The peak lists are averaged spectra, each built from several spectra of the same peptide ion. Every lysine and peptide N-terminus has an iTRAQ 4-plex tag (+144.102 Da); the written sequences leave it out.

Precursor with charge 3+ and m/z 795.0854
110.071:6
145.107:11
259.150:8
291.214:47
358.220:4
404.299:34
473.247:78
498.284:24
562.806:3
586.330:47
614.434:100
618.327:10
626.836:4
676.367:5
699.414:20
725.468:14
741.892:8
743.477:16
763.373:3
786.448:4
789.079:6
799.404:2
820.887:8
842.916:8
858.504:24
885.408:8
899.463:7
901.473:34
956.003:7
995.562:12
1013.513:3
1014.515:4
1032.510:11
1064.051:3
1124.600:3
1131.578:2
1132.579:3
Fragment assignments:
y1 +K 291.214
y2 +L 404.299
y4 +PI 614.434
y5 +E 743.477
y6 +D 858.504
y7 +H 995.562
y7(2+) 498.284
y8 +E 1124.600
y8(2+) 562.806
y9(2+) +Q 626.836
y10(2+) +V 676.367
y11(2+) +M 741.892
y12(2+) +D 799.404
y13(2+) +S 842.916
y14(2+) +L 899.463
y15(2+) +L 956.003
y16(2+) +D 1013.513
b1 +N 259.150
b2 +V 358.220
b3 +D 473.247
b4 +L 586.330
b5 +L 699.414
b6 +S 786.448
b7 +D 901.473
b8 +M 1032.510
b9 +V 1131.578
b12(2+) +QEH 763.373
b13(2+) +D 820.887
b14(2+) +E 885.408
y5-18 725.468
y9-17(2+) 618.327
precursor-18(3+) 789.079
Imm-H 110.071
tag ion 145.107
b9+i 1132.579
Shortlist:
- NVDLLSDMVQEHDEPILK, probability 99%
Modifications: only the fixed ones
Molecular formula: C98[13C]6H171N25[15N]2O34S
Monoisotopic mass: 2382.2344 Da
Matched intensity: 99%
Bonds covered: 16 of 17
Order taken from the database: P15-I16

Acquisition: The sample was prepared from Plasmodium falciparum. Fragmentation by HCD.